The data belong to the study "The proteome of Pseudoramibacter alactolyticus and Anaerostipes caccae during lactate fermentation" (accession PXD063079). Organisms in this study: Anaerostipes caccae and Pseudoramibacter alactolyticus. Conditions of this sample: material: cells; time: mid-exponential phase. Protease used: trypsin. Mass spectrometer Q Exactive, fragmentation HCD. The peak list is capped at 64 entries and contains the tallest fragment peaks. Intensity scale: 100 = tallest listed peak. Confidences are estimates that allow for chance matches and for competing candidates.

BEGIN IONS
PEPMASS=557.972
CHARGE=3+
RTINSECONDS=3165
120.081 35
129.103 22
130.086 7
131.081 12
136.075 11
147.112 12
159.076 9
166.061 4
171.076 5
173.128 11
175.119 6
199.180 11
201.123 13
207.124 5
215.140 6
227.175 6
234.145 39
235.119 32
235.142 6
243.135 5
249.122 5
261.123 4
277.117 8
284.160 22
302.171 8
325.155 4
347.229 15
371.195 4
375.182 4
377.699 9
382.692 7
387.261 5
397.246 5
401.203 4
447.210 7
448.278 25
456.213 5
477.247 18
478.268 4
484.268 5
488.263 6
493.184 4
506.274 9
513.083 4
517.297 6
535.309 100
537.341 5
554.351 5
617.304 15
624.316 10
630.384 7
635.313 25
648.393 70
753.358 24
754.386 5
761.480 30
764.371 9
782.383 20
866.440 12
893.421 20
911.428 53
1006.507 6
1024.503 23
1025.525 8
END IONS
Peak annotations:
| m/z | ion |
|---|---|
| 147.112 | y1 |
| 234.145 | y2 |
| 347.229 | y3 |
| 448.278 | y4 |
| 535.309 | y5 |
| 648.393 | y6 |
| 761.480 | y7 |
| 159.076 | b2 |
| 506.274 | b5 |
| 635.313 | b6 |
| 782.383 | b7 |
| 911.428 | b8 |
| 456.213 | b8^2+ |
| 1024.503 | b9 |
| 129.103 | y1-18 |
| 130.086 | y1-17 |
| 517.297 | y5-18 |
| 630.384 | y6-18 |
| 375.182 | b4-18 |
| 488.263 | b5-18 |
| 617.304 | b6-18 |
| 764.371 | b7-18 |
| 382.692 | b7-18^2+ |
| 893.421 | b8-18 |
| 447.210 | b8-18^2+ |
| 1006.507 | b9-18 |
| 754.386 | b14-18^2+ |
| 131.081 | a2 |
| 173.128 | internal-LS-28 |
| 199.180 | internal-LL-28 |
| 201.123 | internal-LS |
| 207.124 | internal-PH-28 |
| 215.140 | internal-TL |
| 227.175 | internal-LL |
| 235.119 | internal-PH |
| 243.135 | internal-LE |
| 249.122 | internal-EF-28 |
| 277.117 | internal-EF |
| 284.160 | internal-LST-18 |
| 302.171 | internal-LST |
| 477.247 | internal-PHLE |
| 624.316 | internal-PHLEF |
| 753.358 | internal-PHLEFE |
| 120.081 | Imm-F |
Match: GTPHLEFELLSTLSK
Posterior probability: 99%
Modified residues: none
Formula: C76H122N18O24
Bond coverage: 11 of 14
Organism: Anaerostipes caccae